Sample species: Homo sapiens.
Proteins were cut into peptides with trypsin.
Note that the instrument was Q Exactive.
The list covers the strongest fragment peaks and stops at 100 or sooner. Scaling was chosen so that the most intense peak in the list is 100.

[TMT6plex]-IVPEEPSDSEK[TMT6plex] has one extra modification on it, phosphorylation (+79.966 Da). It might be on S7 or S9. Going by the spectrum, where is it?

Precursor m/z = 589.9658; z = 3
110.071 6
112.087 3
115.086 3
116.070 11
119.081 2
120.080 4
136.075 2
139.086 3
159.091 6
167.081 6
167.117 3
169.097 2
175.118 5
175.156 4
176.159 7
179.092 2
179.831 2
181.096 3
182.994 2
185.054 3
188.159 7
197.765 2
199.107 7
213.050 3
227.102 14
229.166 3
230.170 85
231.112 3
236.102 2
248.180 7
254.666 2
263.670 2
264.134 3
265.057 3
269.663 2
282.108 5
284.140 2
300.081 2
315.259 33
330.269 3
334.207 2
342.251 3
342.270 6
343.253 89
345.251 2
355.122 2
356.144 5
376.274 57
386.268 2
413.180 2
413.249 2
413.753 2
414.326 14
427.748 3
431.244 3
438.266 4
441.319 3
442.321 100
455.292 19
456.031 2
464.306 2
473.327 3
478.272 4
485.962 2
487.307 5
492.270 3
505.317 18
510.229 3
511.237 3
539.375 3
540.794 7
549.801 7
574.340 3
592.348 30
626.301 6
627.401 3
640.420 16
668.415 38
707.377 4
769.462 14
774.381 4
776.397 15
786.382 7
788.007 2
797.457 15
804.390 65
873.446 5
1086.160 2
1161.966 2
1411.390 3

The site that agrees with y3 at 592.348 and y4 at 707.377 is S7 and not S9. Answer: S7 ([TMT6plex]-IVPEEPS[Phospho]DSEK[TMT6plex]).

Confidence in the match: 0.99
Ion assignments: 199.11 (internal PE-CO), 227.10 (internal PE), 230.17 (whole tag), 265.06 (internal PS[Phospho]), 315.26 (a1), 343.25 (b1), 356.14 (internal PEE), 376.27 (y1), 414.33 (a2), 442.32 (b2), 487.31 (y2-H2O), 505.32 (y2), 539.38 (b3), 574.34 (y3-H2O), 592.35 (y3), 640.42 (a4), 668.42 (b4), 707.38 (y4), 769.46 (a5), 776.40 (y5-H3PO4), 797.46 (b5), 873.45 (y6-H3PO4)